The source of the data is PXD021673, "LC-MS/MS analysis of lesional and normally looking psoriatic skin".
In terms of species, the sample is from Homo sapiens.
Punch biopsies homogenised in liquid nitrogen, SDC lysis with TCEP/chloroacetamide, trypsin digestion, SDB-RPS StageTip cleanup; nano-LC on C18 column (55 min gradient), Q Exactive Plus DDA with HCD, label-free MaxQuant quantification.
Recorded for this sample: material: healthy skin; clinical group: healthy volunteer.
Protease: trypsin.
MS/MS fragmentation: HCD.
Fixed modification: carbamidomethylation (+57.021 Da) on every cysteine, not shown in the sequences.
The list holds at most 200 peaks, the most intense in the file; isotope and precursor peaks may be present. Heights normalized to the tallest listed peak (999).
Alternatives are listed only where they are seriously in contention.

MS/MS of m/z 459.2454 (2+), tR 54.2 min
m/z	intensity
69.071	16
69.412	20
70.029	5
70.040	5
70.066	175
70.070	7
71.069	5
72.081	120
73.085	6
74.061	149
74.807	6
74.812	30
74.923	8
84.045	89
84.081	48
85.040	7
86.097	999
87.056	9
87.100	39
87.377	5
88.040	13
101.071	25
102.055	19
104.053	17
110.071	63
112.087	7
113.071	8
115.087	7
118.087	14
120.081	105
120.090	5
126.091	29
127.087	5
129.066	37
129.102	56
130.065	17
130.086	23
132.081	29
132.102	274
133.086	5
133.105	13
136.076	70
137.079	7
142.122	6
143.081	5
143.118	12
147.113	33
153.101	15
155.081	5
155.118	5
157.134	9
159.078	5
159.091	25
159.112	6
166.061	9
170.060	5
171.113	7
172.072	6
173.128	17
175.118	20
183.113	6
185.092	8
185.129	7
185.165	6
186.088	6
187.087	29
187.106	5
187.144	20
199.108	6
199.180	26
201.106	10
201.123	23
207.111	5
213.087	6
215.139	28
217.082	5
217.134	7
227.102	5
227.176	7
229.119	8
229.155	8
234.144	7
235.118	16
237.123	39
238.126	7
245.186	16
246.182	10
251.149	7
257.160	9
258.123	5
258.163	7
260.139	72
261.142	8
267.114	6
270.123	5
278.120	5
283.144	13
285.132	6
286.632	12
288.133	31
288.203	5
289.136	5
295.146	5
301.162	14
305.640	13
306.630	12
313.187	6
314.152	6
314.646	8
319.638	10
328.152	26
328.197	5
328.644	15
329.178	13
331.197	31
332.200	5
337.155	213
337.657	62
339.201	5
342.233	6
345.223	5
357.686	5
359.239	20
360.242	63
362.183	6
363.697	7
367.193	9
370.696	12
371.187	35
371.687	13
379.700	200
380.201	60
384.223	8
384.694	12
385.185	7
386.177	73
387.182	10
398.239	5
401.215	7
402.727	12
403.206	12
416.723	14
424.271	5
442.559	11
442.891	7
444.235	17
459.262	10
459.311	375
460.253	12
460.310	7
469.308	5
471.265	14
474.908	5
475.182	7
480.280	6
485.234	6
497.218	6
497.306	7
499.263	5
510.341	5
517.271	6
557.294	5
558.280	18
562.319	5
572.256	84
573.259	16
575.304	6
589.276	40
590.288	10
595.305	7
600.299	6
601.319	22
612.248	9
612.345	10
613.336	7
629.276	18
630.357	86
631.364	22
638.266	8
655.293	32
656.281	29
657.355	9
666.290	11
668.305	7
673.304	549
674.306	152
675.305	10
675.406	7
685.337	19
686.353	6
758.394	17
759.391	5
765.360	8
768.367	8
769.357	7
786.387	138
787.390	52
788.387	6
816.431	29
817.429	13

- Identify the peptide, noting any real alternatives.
  #1 TWRNDLI 98%

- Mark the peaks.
  y1 132.10; y2 245.19; y5 630.36; y6 816.43; b2 288.13; b3 444.24; b4 558.28; b5 673.30; b5^2 337.16; b6 786.39; y2-H2O 227.18; y5-H2O 612.35; b2-H2O 270.12; b5-H2O 655.29; b5-NH3 656.28; b5-H2O^2 328.15; b5-NH3^2 328.64; b6-NH3 769.36; b6-H2O^2 384.69; b6-NH3^2 385.19; a1 74.06; a2 260.14; a6 758.39; internal DL-CO 201.12; internal DL 229.12; internal RND 386.18; internal RNDL 499.26; internal WRND 572.26; immonium L/I 86.10; immonium N 87.06; immonium D 88.04; immonium R-NH3 112.09; immonium W 159.09; immonium L/I isotope 87.10; y1 isotope 133.11; a2 isotope 261.14; b2 isotope 289.14; b5^2 isotope 337.66; internal RND isotope 387.18; internal WRND isotope 573.26; y5 isotope 631.36; b5 isotope 674.31; b5 2nd isotope 675.31; a6 isotope 759.39; b6 isotope 787.39; b6 2nd isotope 788.39; y6 isotope 817.43

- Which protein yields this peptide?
  Inter-alpha-trypsin inhibitor heavy chain H2 (ITIH2, P19823), residues 357 to 363.

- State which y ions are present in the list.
  y1, y2, y5 and y6.

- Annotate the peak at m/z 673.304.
  That's b5 at m/z 673.304, in other words the first 5 residues (TWRND), charge 1+.

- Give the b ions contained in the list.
  b2, b3, b4, b5 and b6.